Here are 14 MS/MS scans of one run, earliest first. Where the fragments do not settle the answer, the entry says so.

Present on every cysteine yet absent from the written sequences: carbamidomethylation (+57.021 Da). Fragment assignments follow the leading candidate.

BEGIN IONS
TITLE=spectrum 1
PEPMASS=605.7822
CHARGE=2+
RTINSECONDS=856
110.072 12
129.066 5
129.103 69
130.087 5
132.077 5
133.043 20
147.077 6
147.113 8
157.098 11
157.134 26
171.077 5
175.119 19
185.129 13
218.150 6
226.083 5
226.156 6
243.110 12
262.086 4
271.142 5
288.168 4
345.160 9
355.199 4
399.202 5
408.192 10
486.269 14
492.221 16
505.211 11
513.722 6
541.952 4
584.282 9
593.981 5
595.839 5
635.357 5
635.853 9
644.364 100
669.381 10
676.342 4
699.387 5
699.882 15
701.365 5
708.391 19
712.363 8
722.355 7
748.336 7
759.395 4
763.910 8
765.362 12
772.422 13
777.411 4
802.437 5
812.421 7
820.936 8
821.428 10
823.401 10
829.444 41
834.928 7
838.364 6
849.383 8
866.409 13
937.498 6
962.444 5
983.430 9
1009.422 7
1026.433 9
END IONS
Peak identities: 129.10 y1-H2O, 157.13 a2, 133.04 immonium C(cam), 866.41 y8, 185.13 b2, 765.36 y7, 505.21 y9-NH3++, 408.19 y4, 345.16 b3, 1026.43 y9, 147.11 y1, 849.38 y8-NH3, 748.34 y7-NH3, 513.72 y9++, 130.09 y1-NH3, 701.37 y7-CH4SO, 962.44 y9-CH4SO
Peptide call: ALCTGEK(+43.01)GM(+15.99)GK [probable, 85%]; else something unlisted [outside chance, 15%]

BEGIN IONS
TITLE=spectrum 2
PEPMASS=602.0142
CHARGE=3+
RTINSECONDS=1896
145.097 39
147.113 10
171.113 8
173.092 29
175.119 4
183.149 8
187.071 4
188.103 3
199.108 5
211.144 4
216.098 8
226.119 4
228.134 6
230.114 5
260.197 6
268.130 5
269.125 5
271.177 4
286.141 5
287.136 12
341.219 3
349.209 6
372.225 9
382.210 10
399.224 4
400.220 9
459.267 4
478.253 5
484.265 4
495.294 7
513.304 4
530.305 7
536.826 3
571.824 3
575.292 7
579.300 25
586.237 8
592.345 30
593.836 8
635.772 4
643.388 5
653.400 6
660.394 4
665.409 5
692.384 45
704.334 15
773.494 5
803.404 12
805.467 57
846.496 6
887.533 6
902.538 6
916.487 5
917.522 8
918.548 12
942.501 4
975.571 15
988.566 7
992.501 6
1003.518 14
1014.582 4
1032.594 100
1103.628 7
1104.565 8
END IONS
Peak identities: no ion series assigned
Peptide call: no confident match

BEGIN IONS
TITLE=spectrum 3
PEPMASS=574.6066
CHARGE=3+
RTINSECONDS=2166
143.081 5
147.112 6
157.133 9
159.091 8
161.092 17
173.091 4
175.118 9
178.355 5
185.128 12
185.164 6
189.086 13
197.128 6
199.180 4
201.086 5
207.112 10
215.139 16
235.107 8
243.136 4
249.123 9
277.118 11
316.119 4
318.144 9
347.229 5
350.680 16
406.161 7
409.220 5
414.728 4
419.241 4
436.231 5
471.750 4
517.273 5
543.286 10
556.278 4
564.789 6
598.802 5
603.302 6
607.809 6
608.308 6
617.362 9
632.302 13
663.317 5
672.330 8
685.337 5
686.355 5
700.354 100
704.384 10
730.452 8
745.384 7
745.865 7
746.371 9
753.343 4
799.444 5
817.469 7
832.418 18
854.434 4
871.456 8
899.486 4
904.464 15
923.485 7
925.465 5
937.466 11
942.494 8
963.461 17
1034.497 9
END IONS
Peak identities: 700.35 y6, 161.09 a2, 350.68 y6++, 189.09 b2, 318.14 b3-H2O, 175.12 y1, 942.49 y8, 159.09 immonium W, 871.46 y7, 406.16 int. FEE, 564.79 y9++, 603.30 y5, 925.47 y8-NH3, 436.23 y7++, 409.22 y3, 556.28 y9-NH3++, 471.75 y8++, 854.43 y7-NH3
Peptide call: TSFEEWAK(+43.01)PGHFSR [probable, 85%]; else (+43.01)-TSFEEWAKPGHFSR [outside chance, 5%]
Same sequence; the site is what is uncertain.

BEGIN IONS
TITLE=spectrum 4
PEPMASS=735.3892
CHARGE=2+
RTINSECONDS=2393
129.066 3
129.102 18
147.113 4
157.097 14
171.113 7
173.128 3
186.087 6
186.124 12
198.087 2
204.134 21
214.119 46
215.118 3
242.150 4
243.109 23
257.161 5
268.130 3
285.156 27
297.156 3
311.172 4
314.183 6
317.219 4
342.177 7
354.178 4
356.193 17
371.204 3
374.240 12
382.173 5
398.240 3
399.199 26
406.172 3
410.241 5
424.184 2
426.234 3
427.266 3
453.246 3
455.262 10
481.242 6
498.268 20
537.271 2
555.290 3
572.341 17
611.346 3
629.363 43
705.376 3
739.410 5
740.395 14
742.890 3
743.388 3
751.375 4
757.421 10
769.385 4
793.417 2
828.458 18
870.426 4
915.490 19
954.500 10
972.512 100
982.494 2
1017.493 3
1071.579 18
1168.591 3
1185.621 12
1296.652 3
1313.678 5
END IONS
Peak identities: 972.51 y11, 214.12 b2, 629.36 y7, 285.16 b3, 399.20 b4, 243.11 int. GAN, 204.13 y2, 498.27 b5, 915.49 y10, 828.46 y9, 1071.58 y12, 129.10 a1, 572.34 y6, 740.40 y8-NH3, 157.10 b1, 374.24 y4, 186.12 a2, 1185.62 y13, 757.42 y8, 954.50 y11-H2O, 171.11 int. GL, 342.18 int. GANV, 481.24 b5-NH3, 186.09 int. AN, 1313.68 y15, 257.16 a3, 382.17 b4-NH3, 739.41 y8-H2O, 317.22 y3, 354.18 int. AQGP, 147.11 y1, 426.23 int. PTGLG, 611.35 y7-H2O, 1168.59 y13-NH3, 371.20 a4, 129.07 int. GA, 555.29 b6, 1296.65 y15-NH3
Peptide call: (+43.01)-LGANVGSAQGPTGLGK [favoured, 75%]; else something unlisted [outside chance, 25%]

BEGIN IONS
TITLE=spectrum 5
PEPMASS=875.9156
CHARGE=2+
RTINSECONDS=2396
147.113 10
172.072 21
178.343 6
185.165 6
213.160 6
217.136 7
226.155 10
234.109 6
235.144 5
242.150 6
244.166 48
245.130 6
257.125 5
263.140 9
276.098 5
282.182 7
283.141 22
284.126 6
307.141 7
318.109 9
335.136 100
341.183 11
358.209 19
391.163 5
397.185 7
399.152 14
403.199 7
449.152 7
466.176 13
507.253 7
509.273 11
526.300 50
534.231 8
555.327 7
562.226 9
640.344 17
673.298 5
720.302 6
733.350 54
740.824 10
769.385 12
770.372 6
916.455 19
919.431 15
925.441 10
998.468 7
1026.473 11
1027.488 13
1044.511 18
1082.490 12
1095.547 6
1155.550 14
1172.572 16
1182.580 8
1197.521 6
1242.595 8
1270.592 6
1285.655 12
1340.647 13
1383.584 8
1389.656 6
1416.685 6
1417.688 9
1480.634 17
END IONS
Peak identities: 335.14 b3, 526.30 y5, 244.17 y2, 283.14 int. NPA, 172.07 b2, 358.21 y3, 916.46 y8, 1044.51 y9, 640.34 y6, 1172.57 y10, 1155.55 y10-NH3, 1027.49 y9-NH3, 466.18 b4, 769.39 y7, 1285.66 y11, 509.27 y5-NH3, 341.18 y3-NH3, 226.16 y2-H2O, 147.11 y1, 1417.69 y12 isotope, 318.11 b3-NH3, 217.14 int. ML-CO, 397.19 int. NPAN, 307.14 a3, 449.15 b4-NH3, 1416.69 y12, 242.15 int. LQ, 245.13 int. ML, 257.13 int. QQ, 391.16 int. FEN
Peptide call: NGYMLQQFENPANPK [secure, 99%]

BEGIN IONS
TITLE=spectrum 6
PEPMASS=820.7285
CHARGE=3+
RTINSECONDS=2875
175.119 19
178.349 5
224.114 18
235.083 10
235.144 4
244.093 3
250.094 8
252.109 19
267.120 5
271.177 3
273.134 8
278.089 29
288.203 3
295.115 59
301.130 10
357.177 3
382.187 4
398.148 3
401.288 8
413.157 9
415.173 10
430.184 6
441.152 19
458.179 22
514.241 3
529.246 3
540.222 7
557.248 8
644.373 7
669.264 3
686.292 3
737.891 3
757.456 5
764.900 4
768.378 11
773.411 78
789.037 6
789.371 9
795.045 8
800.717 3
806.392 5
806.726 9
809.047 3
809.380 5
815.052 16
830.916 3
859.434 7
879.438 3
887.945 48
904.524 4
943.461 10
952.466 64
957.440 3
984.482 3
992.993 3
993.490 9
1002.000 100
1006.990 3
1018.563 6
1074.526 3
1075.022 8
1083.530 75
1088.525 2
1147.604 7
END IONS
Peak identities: 1002.00 y18++, 773.41 y13++, 1083.53 y19++, 952.47 y17++, 295.12 b2, 887.95 y16++, 278.09 b2-NH3, 458.18 b3, 441.15 b3-NH3, 175.12 y1, 815.05 prec-NH3+++, 768.38 y20+++, 301.13 int. HY, 943.46 y17-H2O++, 993.49 y18-NH3++, 401.29 y3, 1075.02 y19-NH3++, 273.13 int. HY-CO, 557.25 b4, 1147.60 y9, 540.22 b4-NH3, 859.43 y15++, 644.37 y5, 430.18 a3, 1018.56 y8, 267.12 a2, 757.46 y6, 904.52 y7, 764.90 y13-NH3++, 669.26 b5-NH3, 686.29 b5, 1074.53 y19-H2O++, 879.44 y16-NH3++, 271.18 y2-NH3, 244.09 int. EN, 992.99 y18-H2O++, 737.89 y12++, 830.92 y14++, 357.18 int. INE, 288.20 y2
Peptide call: (+43.01)-NHYVEGGDAGNRENFINELIR [uncertain, 60%]; else something unlisted [uncertain, 40%]

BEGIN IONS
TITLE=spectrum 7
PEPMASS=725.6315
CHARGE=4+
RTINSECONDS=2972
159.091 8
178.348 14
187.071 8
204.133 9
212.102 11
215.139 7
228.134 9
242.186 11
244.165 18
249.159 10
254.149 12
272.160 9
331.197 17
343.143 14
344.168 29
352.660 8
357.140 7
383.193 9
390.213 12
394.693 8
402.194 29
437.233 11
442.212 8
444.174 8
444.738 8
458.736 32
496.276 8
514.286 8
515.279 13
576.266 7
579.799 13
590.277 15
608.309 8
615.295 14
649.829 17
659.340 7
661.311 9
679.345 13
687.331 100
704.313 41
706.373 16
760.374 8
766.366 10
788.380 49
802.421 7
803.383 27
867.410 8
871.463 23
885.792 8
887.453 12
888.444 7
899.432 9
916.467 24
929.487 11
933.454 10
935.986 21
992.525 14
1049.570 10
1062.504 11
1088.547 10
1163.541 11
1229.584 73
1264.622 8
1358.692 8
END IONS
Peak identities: 687.33 y7, 1229.58 y12, 788.38 y8, 704.31 b6, 458.74 b8++, 344.17 y7++, 402.19 b7++, 803.38 b7, 916.47 b8, 871.46 y17++, 935.99 y18++, 244.17 y2, 331.20 y3, 649.83 b12-H2O++, 706.37 b13-H2O++, 590.28 y6, 615.30 y12++, 343.14 int. PNM, 992.53 y19++, 515.28 b9++, 579.80 b10++, 679.35 y13++, 887.45 y9, 254.15 int. GTL-H2O, 242.19 int. LK, 212.10 int. PN, 272.16 int. GTL, 228.13 b2, 444.17 int. PGSDS, 187.07 int. EG, 394.69 y8++, 352.66 b6++, 608.31 b11++, 442.21 int. PNMV, 215.14 int. TL, 357.14 int. PGSD
Peptide call: (+43.01)-ALSDHHVLLEGTLLKPNMVTPGSDSPK [probable, 85%]; else something unlisted [outside chance, 15%]

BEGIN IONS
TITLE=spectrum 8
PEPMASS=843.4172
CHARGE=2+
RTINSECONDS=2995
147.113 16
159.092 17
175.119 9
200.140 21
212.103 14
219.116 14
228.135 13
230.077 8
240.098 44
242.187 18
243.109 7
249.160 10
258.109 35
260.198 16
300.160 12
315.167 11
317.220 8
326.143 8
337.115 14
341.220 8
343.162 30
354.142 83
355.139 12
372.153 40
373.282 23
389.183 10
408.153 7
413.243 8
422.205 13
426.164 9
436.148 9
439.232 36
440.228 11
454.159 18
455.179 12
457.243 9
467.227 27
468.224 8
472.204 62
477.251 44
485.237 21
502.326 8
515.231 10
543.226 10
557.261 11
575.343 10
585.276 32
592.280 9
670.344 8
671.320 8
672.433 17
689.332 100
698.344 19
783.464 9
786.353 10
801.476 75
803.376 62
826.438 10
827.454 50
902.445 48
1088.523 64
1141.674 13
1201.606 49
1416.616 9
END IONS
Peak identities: 689.33 y6, 354.14 b3-H2O, 1088.52 y9, 803.38 y7, 1201.61 y10, 902.45 y8, 477.25 y4, 240.10 b2-H2O, 372.15 b3, 258.11 b2, 467.23 b4-H2O, 485.24 b4, 200.14 int. NI-CO, 242.19 y2-H2O, 159.09 immonium W, 260.20 y2, 147.11 y1, 212.10 int. NP, 228.14 int. NI, 543.23 int. PDCGL, 786.35 y7-NH3, 457.24 a4, 592.28 y5, 671.32 y6-H2O, 317.22 y3, 341.22 int. NIL, 243.11 int. QN
Peptide call: EQNILWVNPDCGLK [secure, 99%]

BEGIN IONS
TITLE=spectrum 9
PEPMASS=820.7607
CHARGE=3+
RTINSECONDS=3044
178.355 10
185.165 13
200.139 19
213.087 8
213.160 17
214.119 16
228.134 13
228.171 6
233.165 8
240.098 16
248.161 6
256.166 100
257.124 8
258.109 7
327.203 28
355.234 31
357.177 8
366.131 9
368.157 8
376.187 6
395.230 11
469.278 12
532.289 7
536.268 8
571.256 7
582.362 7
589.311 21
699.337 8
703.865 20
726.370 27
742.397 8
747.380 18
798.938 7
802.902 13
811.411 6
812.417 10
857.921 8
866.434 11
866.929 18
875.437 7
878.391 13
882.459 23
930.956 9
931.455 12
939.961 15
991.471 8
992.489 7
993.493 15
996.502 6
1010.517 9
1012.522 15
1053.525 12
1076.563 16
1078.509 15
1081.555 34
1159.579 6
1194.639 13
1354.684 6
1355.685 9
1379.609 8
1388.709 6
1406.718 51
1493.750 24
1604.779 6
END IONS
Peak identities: 256.17 b2, 1406.72 y13, 1081.56 y10, 355.23 b3, 327.20 int. LVN, 726.37 y6, 1493.75 y14, 882.46 y8, 589.31 y5, 703.87 y13++, 200.14 int. NI-CO, 866.93 y16-NH3++, 747.38 y14++, 213.16 int. LV, 240.10 int. EQ-H2O, 214.12 int. VN, 939.96 y17++, 993.49 y9-NH3, 228.13 int. NI, 802.90 y15-NH3++, 185.17 int. LV-CO, 1194.64 y11, 469.28 b4, 1053.53 y19++, 931.46 y17-NH3++, 866.43 y16-H2O++, 395.23 y3, 1010.52 y9, 930.96 y17-H2O++, 357.18 int. NIE, 257.12 int. QQ, 213.09 int. PD, 258.11 int. EQ, 532.29 y4, 875.44 y16++, 582.36 b5, 811.41 y15++, 228.17 a2, 248.16 y2, 1604.78 y15-NH3, 996.50 y18++, 1388.71 y13-H2O
Peptide call: (+43.01)-VLVNIEQQSPDIAQGVHGHFTK [probable, 85%]; else something unlisted [outside chance, 15%]

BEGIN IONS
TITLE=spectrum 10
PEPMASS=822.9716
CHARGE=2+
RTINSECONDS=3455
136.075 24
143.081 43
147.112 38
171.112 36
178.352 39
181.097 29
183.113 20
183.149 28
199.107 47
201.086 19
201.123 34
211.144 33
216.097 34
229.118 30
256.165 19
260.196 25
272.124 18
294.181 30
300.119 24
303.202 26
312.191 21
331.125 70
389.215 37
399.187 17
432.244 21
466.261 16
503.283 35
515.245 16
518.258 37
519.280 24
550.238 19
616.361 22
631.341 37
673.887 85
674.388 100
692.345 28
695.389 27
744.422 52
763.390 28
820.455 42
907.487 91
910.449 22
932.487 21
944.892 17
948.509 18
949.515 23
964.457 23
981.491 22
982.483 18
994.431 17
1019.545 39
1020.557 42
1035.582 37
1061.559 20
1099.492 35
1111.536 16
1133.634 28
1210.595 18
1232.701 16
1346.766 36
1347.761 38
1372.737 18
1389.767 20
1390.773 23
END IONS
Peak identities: 907.49 y8, 744.42 y7, 143.08 b2, 147.11 y1, 631.34 y6, 389.22 y4, 518.26 y5, 201.12 y2-NH3, 294.18 int. IPT-H2O, 695.39 y12++, 136.08 immonium Y, 519.28 int. YLIE, 1390.77 y12 isotope, 312.19 int. IPT, 1061.56 y9-NH3, 1389.77 y12, 256.17 b3, 1372.74 y12-NH3
Peptide call: AAIPTIK(+43.01)YLIENGAK [uncertain, 60%]; else (+43.01)-AAIPTIKYLIENGAK [outside chance, 10%]; else something unlisted [outside chance, 30%]
Same sequence; the site is what is uncertain.

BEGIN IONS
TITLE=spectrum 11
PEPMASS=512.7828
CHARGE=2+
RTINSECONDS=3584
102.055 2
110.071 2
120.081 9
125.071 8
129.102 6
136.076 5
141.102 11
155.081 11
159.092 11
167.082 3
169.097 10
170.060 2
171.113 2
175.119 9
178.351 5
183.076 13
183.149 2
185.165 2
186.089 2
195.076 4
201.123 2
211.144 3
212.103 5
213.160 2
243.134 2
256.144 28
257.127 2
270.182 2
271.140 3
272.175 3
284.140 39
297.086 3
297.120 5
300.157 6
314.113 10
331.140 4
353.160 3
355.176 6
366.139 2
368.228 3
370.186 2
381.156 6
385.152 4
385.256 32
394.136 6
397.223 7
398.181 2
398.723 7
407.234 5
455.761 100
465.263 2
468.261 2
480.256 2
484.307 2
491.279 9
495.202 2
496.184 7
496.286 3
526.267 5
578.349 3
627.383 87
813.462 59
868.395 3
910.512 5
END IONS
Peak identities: 455.76 y7++, 627.38 y5, 813.46 y6, 284.14 int. PW, 385.26 y3, 256.14 int. PW-CO, 159.09 immonium W, 175.12 y1, 398.72 y6-NH3++, 397.22 int. PWL, 910.51 y7, 212.10 b2, 526.27 int. PWLE, 407.23 y6++, 368.23 y3-NH3, 496.29 y4-H2O, 211.14 int. PL, 398.18 b3, 243.13 int. LE, 183.15 int. PL-CO, 370.19 a3, 102.06 immonium E
Peptide call: (+43.01)-APWLEPLR [probable, 85%]; else something unlisted [outside chance, 15%]

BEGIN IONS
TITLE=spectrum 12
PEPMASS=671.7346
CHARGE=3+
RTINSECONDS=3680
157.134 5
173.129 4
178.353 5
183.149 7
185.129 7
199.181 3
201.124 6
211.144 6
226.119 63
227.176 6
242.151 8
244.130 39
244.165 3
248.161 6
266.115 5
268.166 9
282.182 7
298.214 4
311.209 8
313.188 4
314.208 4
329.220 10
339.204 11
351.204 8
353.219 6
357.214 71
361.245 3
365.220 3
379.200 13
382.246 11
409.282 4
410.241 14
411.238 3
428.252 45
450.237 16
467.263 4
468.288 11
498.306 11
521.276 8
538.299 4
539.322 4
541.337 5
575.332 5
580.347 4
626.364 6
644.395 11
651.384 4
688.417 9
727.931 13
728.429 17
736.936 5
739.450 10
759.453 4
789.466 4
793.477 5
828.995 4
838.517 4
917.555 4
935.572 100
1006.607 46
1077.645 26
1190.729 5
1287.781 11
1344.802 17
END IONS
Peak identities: 935.57 y8, 357.21 b3, 226.12 b2-H2O, 1006.61 y9, 428.25 b4, 244.13 b2, 1077.65 y10, 1344.80 y13, 728.43 y14-NH3++, 410.24 b4-H2O, 727.93 y14-H2O++, 468.29 y8++, 1287.78 y12, 339.20 b3-H2O, 644.40 y12++, 498.31 y4, 739.45 y6, 329.22 a3, 268.17 int. GPL, 688.42 int. PVLQHL, 242.15 int. LQ, 185.13 int. LA, 183.15 int. PL-CO, 282.18 int. PLA, 626.36 y5, 248.16 y2, 353.22 int. PLAA, 227.18 int. LL, 211.14 int. PL, 736.94 y14++, 1190.73 y11, 793.48 y15++, 541.34 b5, 157.13 int. LA-CO, 575.33 int. PVLQH, 651.38 b6-H2O, 313.19 int. ALQ, 298.21 int. LLA, 917.56 y8-H2O, 838.52 y7, 539.32 y10++, 829.00 y16++, 199.18 int. LL-CO, 361.25 y3
Peptide call: (+43.01)-SLLALQGPLAAPVLQHLTK [probable, 90%]

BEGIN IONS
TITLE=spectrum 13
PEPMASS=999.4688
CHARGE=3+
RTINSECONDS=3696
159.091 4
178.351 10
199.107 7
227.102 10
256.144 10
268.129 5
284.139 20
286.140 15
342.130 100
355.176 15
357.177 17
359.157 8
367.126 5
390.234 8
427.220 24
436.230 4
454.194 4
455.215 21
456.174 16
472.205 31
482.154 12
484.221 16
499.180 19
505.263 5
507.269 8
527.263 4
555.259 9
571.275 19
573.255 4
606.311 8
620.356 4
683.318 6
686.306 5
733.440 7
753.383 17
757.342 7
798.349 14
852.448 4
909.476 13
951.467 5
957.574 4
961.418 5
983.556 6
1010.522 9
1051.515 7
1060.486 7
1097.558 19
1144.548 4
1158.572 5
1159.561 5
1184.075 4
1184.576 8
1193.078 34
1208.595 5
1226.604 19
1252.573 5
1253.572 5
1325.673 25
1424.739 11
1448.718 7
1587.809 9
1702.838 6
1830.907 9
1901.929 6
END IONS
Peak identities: 342.13 int. PED, 1193.08 y22++, 1325.67 y12, 455.22 int. PEDI, 1097.56 y10, 1226.60 y11, 499.18 b4, 753.38 y6, 484.22 int. PWAE, 909.48 y8, 482.15 b4-NH3, 1424.74 y13, 555.26 int. PWAEA, 1830.91 y17, 1010.52 y9, 1587.81 y14, 606.31 y5, 390.23 y3, 359.16 int. DKD, 1184.58 y22-NH3++, 1051.52 y20++, 1702.84 y15, 1901.93 y18, 505.26 y4, 951.47 y18++, 367.13 b3-NH3, 1208.60 y11-H2O, 852.45 y7, 159.09 immonium W, 1144.55 y21++, 1184.08 y22-H2O++
Peptide call: (+43.01)-NPEDIPWAEAGADYVVESTGVFTDKDK [probable, 85%]; else something unlisted [outside chance, 15%]

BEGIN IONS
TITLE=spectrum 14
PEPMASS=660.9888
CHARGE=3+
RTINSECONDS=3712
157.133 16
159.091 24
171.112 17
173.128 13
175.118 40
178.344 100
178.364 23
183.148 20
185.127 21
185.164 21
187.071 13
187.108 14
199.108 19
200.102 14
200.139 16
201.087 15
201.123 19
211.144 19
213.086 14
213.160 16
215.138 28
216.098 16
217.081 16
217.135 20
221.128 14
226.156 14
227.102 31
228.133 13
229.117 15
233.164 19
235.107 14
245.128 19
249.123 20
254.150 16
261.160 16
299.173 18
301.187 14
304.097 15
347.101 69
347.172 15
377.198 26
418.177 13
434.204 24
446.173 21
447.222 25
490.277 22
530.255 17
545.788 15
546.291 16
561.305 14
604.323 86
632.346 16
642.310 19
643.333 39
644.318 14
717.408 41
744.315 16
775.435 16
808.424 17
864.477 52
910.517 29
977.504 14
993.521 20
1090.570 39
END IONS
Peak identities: 604.32 y5, 864.48 y7, 717.41 y6, 175.12 y1, 1090.57 y9, 377.20 y3, 490.28 y4, 993.52 y8, 216.10 a3, 744.32 b8, 546.29 y9++ isotope, 545.79 y9++, 187.07 b2
Peptide call: ADGNGTIDFPEFLNLMAR [secure, 99%]

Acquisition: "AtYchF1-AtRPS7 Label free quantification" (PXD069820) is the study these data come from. Taxon: Arabidopsis thaliana. Experimental condition: material: whole seedlings; time: 11 days old. Proteolysis was carried out with trypsin. Setup: Orbitrap Fusion Lumos, HCD.